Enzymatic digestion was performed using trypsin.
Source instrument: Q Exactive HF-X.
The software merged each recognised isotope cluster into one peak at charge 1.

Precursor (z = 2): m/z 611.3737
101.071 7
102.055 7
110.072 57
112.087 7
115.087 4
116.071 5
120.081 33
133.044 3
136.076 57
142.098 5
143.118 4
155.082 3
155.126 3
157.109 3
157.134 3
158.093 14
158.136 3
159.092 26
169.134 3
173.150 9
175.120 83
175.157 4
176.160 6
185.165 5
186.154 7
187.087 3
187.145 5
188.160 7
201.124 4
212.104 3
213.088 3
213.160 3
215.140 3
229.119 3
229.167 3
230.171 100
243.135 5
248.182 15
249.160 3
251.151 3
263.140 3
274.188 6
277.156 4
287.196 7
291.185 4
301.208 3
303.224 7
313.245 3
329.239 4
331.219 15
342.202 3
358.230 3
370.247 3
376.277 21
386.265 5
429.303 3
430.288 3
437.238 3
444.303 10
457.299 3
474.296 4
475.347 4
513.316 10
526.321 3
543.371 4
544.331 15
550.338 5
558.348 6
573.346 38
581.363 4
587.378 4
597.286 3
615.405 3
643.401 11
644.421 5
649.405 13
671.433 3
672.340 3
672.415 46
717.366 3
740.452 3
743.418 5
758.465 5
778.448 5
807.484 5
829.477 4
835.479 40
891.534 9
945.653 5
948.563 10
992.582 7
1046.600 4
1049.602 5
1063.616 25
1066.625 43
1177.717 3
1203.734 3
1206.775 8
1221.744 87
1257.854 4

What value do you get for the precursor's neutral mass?
Result 1220.733 Da; calc: (m/z − 1.00728) × 2.

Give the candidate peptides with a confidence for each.
(tmt)-TLEVYLVR (prob. 0.99)

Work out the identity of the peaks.
y1 at 175.120, y2 at 274.188, y4 at 550.338, y5 at 649.405, y6 at 778.448, y7 at 891.534, b1 at 331.219, b2 at 444.303, b3 at 573.346, b4 at 672.415, b5 at 835.479, b6 at 948.563, y1-H2O at 157.109, y1-NH3 at 158.093, y3-NH3 at 370.247, a1 at 303.224, a4 at 644.421, a5 at 807.484, precursor at 1221.744, int. LEV at 342.202, imm E at 102.055, imm R-NH3 at 112.087, imm Y at 136.076, whole tag at 230.171

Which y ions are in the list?
y1, y2, y4, y5, y6 and y7.

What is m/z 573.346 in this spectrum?
m/z 573.346 is labelled b3, which refers to the first 3 residues (TLE), charge 1+.